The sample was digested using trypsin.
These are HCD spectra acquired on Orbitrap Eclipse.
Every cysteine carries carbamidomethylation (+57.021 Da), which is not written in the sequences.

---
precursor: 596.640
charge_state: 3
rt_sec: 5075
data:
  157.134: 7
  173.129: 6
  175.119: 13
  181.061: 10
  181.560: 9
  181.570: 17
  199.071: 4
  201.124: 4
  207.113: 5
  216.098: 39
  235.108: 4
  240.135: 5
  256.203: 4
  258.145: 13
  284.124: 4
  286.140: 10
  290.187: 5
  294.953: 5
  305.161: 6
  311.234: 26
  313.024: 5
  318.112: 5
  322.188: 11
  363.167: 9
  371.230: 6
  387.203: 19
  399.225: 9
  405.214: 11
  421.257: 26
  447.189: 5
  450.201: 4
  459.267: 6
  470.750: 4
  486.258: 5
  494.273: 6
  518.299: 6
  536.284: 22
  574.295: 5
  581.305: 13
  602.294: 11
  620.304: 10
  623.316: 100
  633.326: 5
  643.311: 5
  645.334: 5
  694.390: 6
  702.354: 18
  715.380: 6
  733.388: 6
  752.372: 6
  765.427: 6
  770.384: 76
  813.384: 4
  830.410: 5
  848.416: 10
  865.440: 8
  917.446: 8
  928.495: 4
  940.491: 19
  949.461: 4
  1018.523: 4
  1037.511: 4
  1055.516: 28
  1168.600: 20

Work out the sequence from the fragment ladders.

For precursor m/z 596.640 and charge 3+: neutral mass 1786.898 Da.

y series (read from the C-terminus; start 19.018, water plus a proton):
y1 175.119: +156.101 = R
y2 322.188: +147.069 = F
y3 421.257: +99.069 = V
y4 536.284: +115.027 = D
y5 623.316: +87.032 = S
y6 770.384: +147.068 = F
y 940.491: +170.107 = possibly A + V, or G + L/I (order not shown)
y 1055.516: +115.025 = D
y 1168.600: +113.084 = L/I
From the final y ion to the full peptide (MH+): 619.31 = unidentified residues

b ions in order from the N-terminus, measured from a proton (1.007):
b2 216.098: +215.091 = possibly N + T, or Q + S (order not shown)
b3 363.167: +147.069 = F
b4 450.201: +87.034 = S
b 620.304: +170.103 = possibly A + V, or G + L/I (order not shown)
b 733.388: +113.084 = L/I
b 848.416: +115.028 = D
b 1018.523: +170.107 = possibly A + V, or G + L/I (order not shown)

That gives <215.091>FS<170.103>LD<170.107>FSDVFR; these steps do not settle the rest. Leu and Ile weigh the same, so both are written L.

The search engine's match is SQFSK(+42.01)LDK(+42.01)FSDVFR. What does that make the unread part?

215.091 Da is SQ, whose residues add up to 215.091.
170.103 Da is K(+42.01), whose residues add up to 170.106.
170.107 Da is K(+42.01), whose residues add up to 170.106.
Its calculated mass is 1786.889 Da, and the precursor gives 1786.898.

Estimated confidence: 90%
Fragment matches: 175.119 = y1+; 199.071 = b2-NH3+; 207.113 = internal FS-CO; 216.098 = b2+; 235.108 = internal FS; 240.135 = internal SK(+42.01)-H2O; 258.145 = internal SK(+42.01); 286.140 = internal DK(+42.01); 305.161 = y2-NH3+; 322.188 = y2+; 363.167 = b3+; 371.230 = internal SK(+42.01)L; 387.203 = internal FSK(+42.01)-H2O; 399.225 = internal K(+42.01)LD; 405.214 = internal FSK(+42.01); 421.257 = y3+; 450.201 = b4+; 470.750 = y7++; 486.258 = internal SK(+42.01)LD; 518.299 = internal FSK(+42.01)L; 536.284 = y4+; 574.295 = b9-H2O++; 602.294 = b5-H2O+; 620.304 = b5+; 623.316 = y5+; 715.380 = b6-H2O+; 733.388 = b6+; 752.372 = y6-H2O+; 770.384 = y6+; 830.410 = b7-H2O+; 848.416 = b7+; 940.491 = y7+; 1018.523 = b8+; 1037.511 = y8-H2O+; 1055.516 = y8+; 1168.600 = y9+